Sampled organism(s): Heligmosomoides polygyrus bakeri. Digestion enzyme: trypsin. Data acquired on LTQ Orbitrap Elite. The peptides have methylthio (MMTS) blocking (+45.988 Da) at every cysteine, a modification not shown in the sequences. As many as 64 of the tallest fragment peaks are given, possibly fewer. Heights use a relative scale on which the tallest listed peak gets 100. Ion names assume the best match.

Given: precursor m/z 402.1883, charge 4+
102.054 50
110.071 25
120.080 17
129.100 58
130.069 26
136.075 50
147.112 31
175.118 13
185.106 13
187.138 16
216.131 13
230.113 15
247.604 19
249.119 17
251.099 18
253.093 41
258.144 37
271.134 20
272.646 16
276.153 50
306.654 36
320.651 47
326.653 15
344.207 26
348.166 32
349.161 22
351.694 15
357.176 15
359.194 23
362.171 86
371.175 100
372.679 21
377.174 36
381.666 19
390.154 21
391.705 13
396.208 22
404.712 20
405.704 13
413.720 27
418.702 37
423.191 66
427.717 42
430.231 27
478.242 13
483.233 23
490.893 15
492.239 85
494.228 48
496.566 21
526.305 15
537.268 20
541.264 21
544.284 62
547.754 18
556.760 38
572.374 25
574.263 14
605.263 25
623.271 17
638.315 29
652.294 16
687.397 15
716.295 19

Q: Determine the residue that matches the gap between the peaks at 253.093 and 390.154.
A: The peaks are 137.061 apart, matching histidine (H) with residue mass 137.059.

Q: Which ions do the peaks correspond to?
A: y1 +K 147.112 | y2 +E 276.153 | y3 +M(ox) 423.191 | y4 +A 494.228 | y5 +E 623.271 | b2 +DH 253.093 | b3 +H 390.154 | b5++ +LH 320.651 | b6++ +T 371.175 | b7++ +L 427.717 | b8++ +E 492.239 | b9++ +E 556.760 | y2-H2O 258.144 | y2-NH3++ 130.069 | y3-CH4SO 359.194 | y4-CH4SO 430.231 | y5-H2O 605.263 | b6-H2O++ 362.171 | b8-H2O++ 483.233 | b9-H2O++ 547.754 | imm. E 102.054 | imm. H 110.071

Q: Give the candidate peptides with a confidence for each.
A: DHHLHTLEEAM(ox)EK
P(correct): 99%

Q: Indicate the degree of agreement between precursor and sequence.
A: The calculated m/z is 402.1886, so the error is -0.8 ppm.

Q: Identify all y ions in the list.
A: y1, y2, y3, y4 and y5.

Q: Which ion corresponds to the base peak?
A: m/z 371.175, ion b6++, the first 6 residues (DHHLHT), charge 2+.

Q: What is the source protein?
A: F-BAR domain-containing protein (HPBE_LOCUS9834, A0A3P7ZEG5), residues 677 to 689.